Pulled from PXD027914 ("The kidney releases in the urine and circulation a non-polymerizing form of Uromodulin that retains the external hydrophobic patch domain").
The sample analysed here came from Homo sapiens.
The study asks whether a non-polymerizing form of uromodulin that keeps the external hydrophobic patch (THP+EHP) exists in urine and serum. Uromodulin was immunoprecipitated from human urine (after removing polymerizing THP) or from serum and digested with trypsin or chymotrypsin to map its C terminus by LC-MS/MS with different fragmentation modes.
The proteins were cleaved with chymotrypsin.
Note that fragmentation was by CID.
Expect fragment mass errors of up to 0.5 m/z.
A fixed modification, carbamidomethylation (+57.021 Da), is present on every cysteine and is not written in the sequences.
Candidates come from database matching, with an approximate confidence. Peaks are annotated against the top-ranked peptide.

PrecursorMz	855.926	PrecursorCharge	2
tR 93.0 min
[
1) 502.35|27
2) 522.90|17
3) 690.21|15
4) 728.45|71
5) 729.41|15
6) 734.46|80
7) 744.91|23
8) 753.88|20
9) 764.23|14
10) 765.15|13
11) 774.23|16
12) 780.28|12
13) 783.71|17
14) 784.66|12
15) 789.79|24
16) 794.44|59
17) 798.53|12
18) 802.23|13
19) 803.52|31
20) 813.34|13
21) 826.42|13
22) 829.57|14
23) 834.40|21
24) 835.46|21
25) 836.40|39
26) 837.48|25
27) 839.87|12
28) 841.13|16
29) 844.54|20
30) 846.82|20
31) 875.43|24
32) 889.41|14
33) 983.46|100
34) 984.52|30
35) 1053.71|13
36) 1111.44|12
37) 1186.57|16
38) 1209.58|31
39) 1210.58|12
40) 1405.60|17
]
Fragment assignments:
y5	502.35
y7	728.45
y7 iso1	729.41
b13^2	753.88
b14^2	803.52
b7	836.40
b7 iso1	837.48
precursor-H2O^2	846.82
y8	875.43
b8	983.46
b8 iso1	984.52
b10	1209.58
b10 iso1	1210.58
b12	1405.60
Plausible peptides:
* GCLVKDYFPEPVTVS (0.90)
Modified residues: only the fixed ones; Chemical formula: C78H119N17O24S; Calculated mass: 1709.8335 Da; Bonds covered: 6 of 14; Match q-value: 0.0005; Observed mass: 1709.837 Da; Peptide ends: one end was not made by the enzyme; Residues whose order the peaks leave open: G1-Y7, P9-E10, P11-V12